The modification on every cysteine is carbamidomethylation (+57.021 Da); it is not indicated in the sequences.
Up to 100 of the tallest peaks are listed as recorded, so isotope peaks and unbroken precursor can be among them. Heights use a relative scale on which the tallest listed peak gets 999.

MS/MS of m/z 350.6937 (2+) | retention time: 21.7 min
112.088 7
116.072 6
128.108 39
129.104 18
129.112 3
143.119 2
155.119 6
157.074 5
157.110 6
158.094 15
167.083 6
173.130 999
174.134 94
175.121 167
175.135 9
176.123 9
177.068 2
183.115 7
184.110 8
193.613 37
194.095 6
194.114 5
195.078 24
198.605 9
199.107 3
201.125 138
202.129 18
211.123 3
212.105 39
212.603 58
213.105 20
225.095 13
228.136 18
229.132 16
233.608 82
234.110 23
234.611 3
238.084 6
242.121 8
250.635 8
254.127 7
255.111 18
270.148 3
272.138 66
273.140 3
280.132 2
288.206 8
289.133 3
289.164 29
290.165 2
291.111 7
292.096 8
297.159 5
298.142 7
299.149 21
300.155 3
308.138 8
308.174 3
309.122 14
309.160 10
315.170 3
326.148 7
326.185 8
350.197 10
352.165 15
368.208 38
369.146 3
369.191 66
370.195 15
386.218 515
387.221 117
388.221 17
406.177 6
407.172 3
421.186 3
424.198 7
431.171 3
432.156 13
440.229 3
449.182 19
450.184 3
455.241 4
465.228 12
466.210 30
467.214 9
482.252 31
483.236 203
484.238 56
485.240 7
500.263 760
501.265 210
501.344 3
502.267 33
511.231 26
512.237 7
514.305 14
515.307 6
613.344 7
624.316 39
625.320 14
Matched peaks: 175.121 (y1); 289.164 (y2); 386.218 (y3); 500.263 (y4); 250.635 (y4++); 613.344 (y5); 201.125 (b2); 315.170 (b3); 157.110 (y1-H2O); 158.094 (y1-NH3); 272.138 (y2-NH3); 368.208 (y3-H2O); 369.191 (y3-NH3); 482.252 (y4-H2O); 483.236 (y4-NH3); 242.121 (y4-NH3++); 183.115 (b2-H2O); 297.159 (b3-H2O); 298.142 (b3-NH3); 173.130 (a2); 184.110 (int. NP-CO); 212.105 (int. NP); 228.136 (int. LN); 326.148 (int. NPN); 112.088 (R-NH3 immonium); 174.134 (a2 M+1); 176.123 (y1 M+1); 202.129 (b2 M+1); 273.140 (y2-NH3 M+1); 290.165 (y2 M+1); 370.195 (y3-NH3 M+1); 387.221 (y3 M+1); 388.221 (y3 M+2); 484.238 (y4-NH3 M+1); 485.240 (y4-NH3 M+2); 501.265 (y4 M+1); 502.267 (y4 M+2)
Candidate: SLNPNR 95%
Modifications: none
Precursor mass error: +9.2 ppm
Intensity explained: 83%
From protein: Antithrombin-III (SERPINC1, P01008)
Protein's organism: Homo sapiens
Observed mass: 699.373 Da
Residues the ladder does not order: none

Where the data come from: Source organism: Homo sapiens. Protein digestion was performed with trypsin. Tandem mass spectra were obtained by HCD.